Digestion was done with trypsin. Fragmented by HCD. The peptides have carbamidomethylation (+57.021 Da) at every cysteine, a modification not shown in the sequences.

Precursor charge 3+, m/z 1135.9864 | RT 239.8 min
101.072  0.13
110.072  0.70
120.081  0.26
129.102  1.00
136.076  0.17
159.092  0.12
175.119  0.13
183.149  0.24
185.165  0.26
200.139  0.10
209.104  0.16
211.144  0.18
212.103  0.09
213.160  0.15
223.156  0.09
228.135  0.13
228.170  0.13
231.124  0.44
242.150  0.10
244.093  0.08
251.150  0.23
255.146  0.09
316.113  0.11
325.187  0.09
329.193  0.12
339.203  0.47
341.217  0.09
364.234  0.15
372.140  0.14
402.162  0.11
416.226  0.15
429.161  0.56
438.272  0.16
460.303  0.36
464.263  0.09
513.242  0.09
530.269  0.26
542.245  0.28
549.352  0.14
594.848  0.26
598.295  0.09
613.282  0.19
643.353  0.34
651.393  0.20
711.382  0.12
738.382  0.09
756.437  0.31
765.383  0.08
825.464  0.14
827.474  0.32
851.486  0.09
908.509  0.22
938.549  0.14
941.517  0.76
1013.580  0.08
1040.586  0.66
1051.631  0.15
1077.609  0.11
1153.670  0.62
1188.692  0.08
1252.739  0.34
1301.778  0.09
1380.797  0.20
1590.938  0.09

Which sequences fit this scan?
* IVKHAFEIIHLLTGENPLQVLVNAIINSGPR: very high, 99%

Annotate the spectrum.
175.119 [y(1)] | 329.193 [y(3)] | 416.226 [y(4)] | 530.269 [y(5)] | 643.353 [y(6)] | 756.437 [y(7)] | 827.474 [y(8)] | 941.517 [y(9)] | 1040.586 [y(10)] | 1153.670 [y(11)] | 1252.739 [y(12)] | 1380.797 [y(13)] | 1590.938 [y(15)] | 213.160 [b(2)] | 549.352 [b(5)] | 825.464 [b(7)] | 938.549 [b(8)] | 1051.631 [b(9)] | 1188.692 [b(10)] | 594.848 [b(10)++] | 1301.778 [b(11)] | 651.393 [b(11)++] | 851.486 [b(15)++] | 908.509 [b(16)++] | 1013.580 [b(18)++] | 1077.609 [b(19)++] | 255.146 [y(2)-NH3] | 513.242 [y(5)-NH3] | 460.303 [b(4)-H2O] | 185.165 [a(2)] | 183.149 [int(PL-CO)] | 200.139 [int(QV-CO)] | 209.104 [int(HA)] | 211.144 [int(PL)] | 212.103 [int(NP)] | 223.156 [int(IH-CO)] | 228.135 [int(QV)] | 228.170 [int(VK)] | 242.150 [int(LQ)] | 244.093 [int(EN)] | 251.150 [int(IH)] | 325.187 [int(NPL)] | 339.203 [int(PLQ)] | 341.217 [int(LQV)] | 364.234 [int(IIH)] | 402.162 [int(TGEN)] | 438.272 [int(PLQV)] | 101.072 [Imm-Q] | 110.072 [Imm-H] | 120.081 [Imm-F]

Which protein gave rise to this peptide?
Small ribosomal subunit protein uS7 (RPS5, P46782), residues 92 to 122.

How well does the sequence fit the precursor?
Error +2.3 ppm vs. calculated m/z 1135.9838.

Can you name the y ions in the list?
y1, y3, y4, y5, y6, y7, y8, y9, y10, y11, y12, y13 and y15.